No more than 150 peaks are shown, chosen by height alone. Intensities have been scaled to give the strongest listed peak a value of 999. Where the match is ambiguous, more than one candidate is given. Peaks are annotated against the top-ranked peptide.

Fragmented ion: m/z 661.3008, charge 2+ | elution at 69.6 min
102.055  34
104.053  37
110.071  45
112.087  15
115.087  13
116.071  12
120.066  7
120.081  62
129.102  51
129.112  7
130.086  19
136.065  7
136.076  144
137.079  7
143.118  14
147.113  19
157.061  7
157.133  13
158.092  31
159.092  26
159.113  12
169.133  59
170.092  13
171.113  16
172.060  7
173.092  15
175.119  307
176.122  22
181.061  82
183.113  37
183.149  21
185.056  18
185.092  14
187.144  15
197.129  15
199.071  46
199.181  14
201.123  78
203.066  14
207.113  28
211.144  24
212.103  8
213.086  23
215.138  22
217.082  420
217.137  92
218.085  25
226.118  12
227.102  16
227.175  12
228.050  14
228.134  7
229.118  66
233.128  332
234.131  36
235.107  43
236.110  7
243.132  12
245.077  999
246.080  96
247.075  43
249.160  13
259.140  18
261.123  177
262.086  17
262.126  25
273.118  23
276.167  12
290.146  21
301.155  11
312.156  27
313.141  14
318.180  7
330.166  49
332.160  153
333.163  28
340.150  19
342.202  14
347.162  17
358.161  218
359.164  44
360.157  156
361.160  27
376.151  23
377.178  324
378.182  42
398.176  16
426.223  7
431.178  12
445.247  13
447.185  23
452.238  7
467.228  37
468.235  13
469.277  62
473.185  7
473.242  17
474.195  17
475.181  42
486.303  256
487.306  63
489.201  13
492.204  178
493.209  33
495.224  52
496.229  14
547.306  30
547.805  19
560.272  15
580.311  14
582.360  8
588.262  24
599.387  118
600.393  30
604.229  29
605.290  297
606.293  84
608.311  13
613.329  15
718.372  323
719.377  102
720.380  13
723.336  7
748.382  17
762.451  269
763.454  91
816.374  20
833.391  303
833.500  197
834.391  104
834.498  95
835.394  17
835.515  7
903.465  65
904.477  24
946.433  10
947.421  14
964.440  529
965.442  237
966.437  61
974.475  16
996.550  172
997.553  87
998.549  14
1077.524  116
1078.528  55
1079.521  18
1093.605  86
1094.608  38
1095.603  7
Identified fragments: 102.055 immonium E, 104.053 immonium M, 112.087 immonium R-NH3, 129.112 immonium R, 158.092 y1-NH3, 175.119 y1, 176.122 y1 13C, 185.056 int DS-H2O, 199.181 int II-CO, 201.123 int DI-CO, 203.066 int DS, 215.138 int EI-CO, 217.082 a2, 218.085 a2 13C, 227.175 int II, 229.118 int DI, 243.132 int EI, 245.077 b2, 246.080 b2 13C, 247.075 int MD, 273.118 y2-NH3, 290.146 y2, 330.166 a3, 340.150 b3-H2O, 342.202 int DII, 358.161 b3, 359.164 y3-H2O, 360.157 int IMD, 361.160 int IMD 13C, 377.178 y3, 378.182 y3 13C, 431.178 int IDSD, 473.242 int IMDI, 474.195 y4-H2O, 475.181 y4-NH3, 489.201 b4, 492.204 y4, 493.209 y4 13C, 588.262 y5-NH3, 604.229 b5, 605.290 y5, 606.293 y5 13C, 718.372 y6, 719.377 y6 13C, 720.380 y6 13C2, 816.374 y7-NH3, 946.433 y8-H2O, 947.421 y8-NH3, 964.440 y8, 965.442 y8 13C, 966.437 y8 13C2, 1077.524 y9, 1078.528 y9 13C
Interpretation: DEIMDIIDSDR
Est. probability: 0.99
Other candidates: none found
PTMs: none | Bond coverage: 9 of 10 | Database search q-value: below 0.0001 | From protein: FACT complex subunit spt16 (dre4, Q8IRG6) | Location: 201-211 | Species: Drosophila melanogaster

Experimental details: The sample is from Drosophila melanogaster. The protein sample was treated with trypsin for digestion. Spectra were recorded on Q Exactive using HCD fragmentation.